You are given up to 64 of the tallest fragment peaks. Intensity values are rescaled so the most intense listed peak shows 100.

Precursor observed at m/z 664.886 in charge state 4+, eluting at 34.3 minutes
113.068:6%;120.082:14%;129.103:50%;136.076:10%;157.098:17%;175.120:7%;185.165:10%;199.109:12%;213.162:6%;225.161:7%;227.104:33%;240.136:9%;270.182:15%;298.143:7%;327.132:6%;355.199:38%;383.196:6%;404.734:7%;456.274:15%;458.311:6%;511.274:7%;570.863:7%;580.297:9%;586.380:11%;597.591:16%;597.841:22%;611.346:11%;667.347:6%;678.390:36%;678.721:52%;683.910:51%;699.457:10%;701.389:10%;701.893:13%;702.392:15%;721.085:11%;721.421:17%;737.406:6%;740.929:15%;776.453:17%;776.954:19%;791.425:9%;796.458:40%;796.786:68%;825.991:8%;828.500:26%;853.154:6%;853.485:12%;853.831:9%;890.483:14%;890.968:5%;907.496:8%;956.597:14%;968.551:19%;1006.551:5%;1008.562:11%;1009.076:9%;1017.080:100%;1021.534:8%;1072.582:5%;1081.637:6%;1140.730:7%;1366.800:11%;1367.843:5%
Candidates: none found

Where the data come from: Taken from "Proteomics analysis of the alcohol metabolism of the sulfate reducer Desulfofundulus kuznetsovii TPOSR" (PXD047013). Species: Desulfofundulus sp. TPOSR. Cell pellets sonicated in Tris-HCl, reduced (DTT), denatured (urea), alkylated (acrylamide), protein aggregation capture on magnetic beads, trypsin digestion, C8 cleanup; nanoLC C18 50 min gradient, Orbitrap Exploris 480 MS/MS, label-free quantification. Sample details: strain: TPOSR (DSM 110707); genome: GCF_011393055.1; material: cells; treatment: lactate (20 mM) as electron donor; time: mid-exponential phase. The digesting enzyme was trypsin. The mass spectrometer used was Orbitrap Exploris 480, with HCD as the fragmentation method.